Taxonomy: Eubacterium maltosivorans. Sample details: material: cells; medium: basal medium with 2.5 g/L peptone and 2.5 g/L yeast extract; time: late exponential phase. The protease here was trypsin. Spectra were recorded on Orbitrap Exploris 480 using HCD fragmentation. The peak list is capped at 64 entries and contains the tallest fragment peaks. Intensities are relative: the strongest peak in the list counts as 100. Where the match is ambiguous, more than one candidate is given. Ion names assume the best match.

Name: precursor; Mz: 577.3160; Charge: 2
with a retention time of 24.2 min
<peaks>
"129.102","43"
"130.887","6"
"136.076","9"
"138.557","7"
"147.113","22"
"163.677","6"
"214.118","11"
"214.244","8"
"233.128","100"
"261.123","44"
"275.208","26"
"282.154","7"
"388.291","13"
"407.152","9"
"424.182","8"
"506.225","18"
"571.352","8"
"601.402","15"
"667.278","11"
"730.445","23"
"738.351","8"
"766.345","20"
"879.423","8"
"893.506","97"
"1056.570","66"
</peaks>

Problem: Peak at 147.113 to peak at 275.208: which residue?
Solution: With a residue mass of 128.095, lysine (K) matches the gap of 128.095.

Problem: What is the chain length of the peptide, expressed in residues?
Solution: It contains 9 residues.

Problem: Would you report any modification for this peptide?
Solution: No, nothing to report.

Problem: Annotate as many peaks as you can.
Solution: 129.102 (y1-H2O); 136.076 (imm. Y); 147.113 (y1); 214.118 (NV internal); 233.128 (a2); 261.123 (b2); 275.208 (y2); 388.291 (y3); 424.182 (b3); 506.225 (YENV internal); 601.402 (y5); 667.278 (b5); 730.445 (y6); 766.345 (b6); 879.423 (b7); 893.506 (y7); 1056.570 (y8)

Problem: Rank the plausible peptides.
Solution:
1. PYYENVIKK - 99%